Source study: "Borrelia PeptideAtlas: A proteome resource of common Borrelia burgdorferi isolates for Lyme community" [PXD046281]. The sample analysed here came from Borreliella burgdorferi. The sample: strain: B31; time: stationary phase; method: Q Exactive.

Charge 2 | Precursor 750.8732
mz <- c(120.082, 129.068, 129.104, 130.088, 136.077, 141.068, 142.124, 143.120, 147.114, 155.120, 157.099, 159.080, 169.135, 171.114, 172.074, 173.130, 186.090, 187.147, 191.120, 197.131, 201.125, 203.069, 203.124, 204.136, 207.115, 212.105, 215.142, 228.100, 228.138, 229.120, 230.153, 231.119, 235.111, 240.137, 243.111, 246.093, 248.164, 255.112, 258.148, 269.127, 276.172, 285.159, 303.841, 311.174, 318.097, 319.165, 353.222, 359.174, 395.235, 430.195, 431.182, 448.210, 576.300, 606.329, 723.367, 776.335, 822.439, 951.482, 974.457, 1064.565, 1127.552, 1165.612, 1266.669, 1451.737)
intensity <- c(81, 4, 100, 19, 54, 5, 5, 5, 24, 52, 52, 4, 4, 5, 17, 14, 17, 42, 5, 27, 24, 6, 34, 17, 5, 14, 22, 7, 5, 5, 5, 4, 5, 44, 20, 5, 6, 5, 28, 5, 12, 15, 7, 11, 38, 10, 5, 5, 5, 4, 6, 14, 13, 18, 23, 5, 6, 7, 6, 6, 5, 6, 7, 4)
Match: KEEYEN[Deamidated]FIKDGK (98%)
Elemental formula: C67H101N15O24; Monoisotopic mass: 1499.7144 Da; Mass error: +11.6 ppm; Share of listed intensity explained: 38%; Neutral mass: 1499.732 Da; Order not shown by the fragments: K1-E2, E3-Y4, N6-K9
Fragment annotation: 120.08 imm F, 129.10 y1-H2O, 130.09 y1-NH3, 136.08 imm Y, 147.11 y1, 204.14 y2, 230.15 a2, 240.14 b2-H2O, 258.15 b2, 319.17 y3, 822.44 y7, 951.48 y8